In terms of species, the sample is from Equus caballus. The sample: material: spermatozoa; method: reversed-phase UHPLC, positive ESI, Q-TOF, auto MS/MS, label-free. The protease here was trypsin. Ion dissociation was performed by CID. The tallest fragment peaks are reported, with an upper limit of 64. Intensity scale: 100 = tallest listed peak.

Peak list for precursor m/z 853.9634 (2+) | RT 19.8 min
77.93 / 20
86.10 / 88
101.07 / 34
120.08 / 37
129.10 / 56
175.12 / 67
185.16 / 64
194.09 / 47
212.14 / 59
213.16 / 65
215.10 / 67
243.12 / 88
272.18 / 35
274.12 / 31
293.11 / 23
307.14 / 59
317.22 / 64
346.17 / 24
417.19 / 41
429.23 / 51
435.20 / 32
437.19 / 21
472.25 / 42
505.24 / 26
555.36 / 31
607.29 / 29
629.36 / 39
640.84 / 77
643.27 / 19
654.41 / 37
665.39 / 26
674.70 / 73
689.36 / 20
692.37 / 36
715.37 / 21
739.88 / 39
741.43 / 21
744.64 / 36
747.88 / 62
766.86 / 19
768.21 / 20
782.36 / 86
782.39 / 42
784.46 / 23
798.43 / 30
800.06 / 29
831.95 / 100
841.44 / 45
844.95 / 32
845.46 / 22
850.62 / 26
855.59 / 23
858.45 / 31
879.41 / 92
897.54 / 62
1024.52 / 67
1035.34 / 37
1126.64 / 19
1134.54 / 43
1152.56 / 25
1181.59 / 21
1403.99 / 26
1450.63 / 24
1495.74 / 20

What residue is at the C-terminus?
Lysine, K.

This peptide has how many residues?
14 residues.

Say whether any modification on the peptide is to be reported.
Yes. Reportable: carbamidomethylation on C13.

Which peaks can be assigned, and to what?
m/z 307.14: y2
m/z 435.20: y3
m/z 782.39: y6
m/z 1024.52: y8
m/z 1152.56: y9
m/z 640.84: y10++
m/z 747.88: y12++
m/z 213.16: b2
m/z 555.36: b5
m/z 129.10: y1-H2O
m/z 417.19: y3-H2O
m/z 665.39: b6-H2O
m/z 692.37: b12-NH3++
m/z 185.16: a2
m/z 844.95: precursor-H2O++
m/z 845.46: precursor-NH3++
m/z 86.10: immonium L/I
m/z 101.07: immonium Q
m/z 120.08: immonium F

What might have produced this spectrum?
LVVDKQEITVFQC[+57.0215]K
Certainty: very high

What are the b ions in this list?
b2 and b5.

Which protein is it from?
Glyceraldehyde-3-phosphate dehydrogenase (GAPDHS, A0A3Q2LU41), residues 126 to 139.

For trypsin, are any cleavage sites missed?
The enzyme failed to cut after K5, giving a count of 1.

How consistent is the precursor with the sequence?
Computed m/z 853.9609, giving +2.9 ppm error.